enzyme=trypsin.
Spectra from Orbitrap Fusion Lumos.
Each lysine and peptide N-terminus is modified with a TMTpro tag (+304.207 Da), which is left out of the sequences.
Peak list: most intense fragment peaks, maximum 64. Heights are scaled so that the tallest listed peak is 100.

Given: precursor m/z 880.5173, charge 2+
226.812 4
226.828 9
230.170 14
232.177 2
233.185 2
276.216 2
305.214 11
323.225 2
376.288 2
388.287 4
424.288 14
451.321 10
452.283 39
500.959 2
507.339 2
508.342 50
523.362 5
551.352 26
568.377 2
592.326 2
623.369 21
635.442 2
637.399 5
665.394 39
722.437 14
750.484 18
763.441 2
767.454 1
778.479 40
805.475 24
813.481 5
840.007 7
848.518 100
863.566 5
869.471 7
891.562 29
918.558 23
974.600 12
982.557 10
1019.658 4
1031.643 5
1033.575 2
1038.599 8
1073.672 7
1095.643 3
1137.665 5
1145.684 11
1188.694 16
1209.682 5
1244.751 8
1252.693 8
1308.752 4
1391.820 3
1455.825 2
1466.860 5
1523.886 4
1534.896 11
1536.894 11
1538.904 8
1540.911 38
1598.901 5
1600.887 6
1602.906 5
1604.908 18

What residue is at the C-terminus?
It is lysine (K).

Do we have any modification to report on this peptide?
Yes, record oxidation on M6.

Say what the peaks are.
y1: 451.321
y2: 508.342
y3: 623.369
y4: 722.437
y5: 869.471
y6: 982.557
y7: 1095.643
y8: 1209.682
y9: 1308.752
b1: 452.283
b2: 551.352
b3: 665.394
b4: 778.479
b5: 891.562
b6: 1038.599
b7: 1137.665
b8: 1252.693
y5-CH4SO: 805.475
y6-CH4SO: 918.558
y7-CH4SO: 1031.643
y8-CH4SO: 1145.684
y9-CH4SO: 1244.751
b6-CH4SO: 974.600
b7-CH4SO: 1073.672
b8-CH4SO: 1188.694
a1: 424.288
a2: 523.362
a3: 637.399
a4: 750.484
a5: 863.566
precursor-CH4SO^2+: 848.518
intact tag: 305.214

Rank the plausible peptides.
FVNILM[+15.9949]VDGK
Confidence: 99%

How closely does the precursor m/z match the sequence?
Theoretical m/z = 880.5172, thus error = +0.1 ppm.

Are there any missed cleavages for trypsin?
There are none.

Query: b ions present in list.
b1, b2, b3, b4, b5, b6, b7 and b8.